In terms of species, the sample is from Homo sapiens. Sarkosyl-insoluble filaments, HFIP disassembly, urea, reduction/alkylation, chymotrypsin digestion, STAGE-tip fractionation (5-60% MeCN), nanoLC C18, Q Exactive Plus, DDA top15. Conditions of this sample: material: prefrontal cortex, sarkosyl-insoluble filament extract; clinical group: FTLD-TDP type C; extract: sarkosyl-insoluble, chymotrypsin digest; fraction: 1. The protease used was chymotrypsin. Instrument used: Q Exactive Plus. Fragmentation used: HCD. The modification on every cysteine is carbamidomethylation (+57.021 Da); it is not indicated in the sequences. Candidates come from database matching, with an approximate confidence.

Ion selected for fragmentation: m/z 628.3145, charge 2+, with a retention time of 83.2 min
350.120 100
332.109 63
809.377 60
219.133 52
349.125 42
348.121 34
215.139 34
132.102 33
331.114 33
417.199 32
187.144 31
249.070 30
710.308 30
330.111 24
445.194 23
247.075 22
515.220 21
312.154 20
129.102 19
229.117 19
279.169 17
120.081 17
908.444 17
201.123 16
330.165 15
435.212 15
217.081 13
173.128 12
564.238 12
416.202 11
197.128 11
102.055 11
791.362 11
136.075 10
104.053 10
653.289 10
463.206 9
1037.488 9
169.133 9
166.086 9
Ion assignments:
- a1, 102.055
- y1, 132.102
- y2-H2O, 201.123
- y2, 219.133
- y3-H2O, 330.165
- b5-H2O, 564.238
- b6, 653.289
- b7, 710.308
- b8-H2O, 791.362
- b8, 809.377
- b9, 908.444
- b10, 1037.488
Proposed peptide: EHESVAGVVESL
Conf.: probable
Modified residues: none
Elemental formula: C53H86N14O21
Theoretical neutral mass: 1254.6092 Da
Error: +4.2 ppm
Intensity explained: 28%
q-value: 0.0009
From protein: Isocitrate dehydrogenase [NAD] subunit gamma, mitochondrial (IDH3G, P51553)
Residues whose order the peaks leave open: E1-A6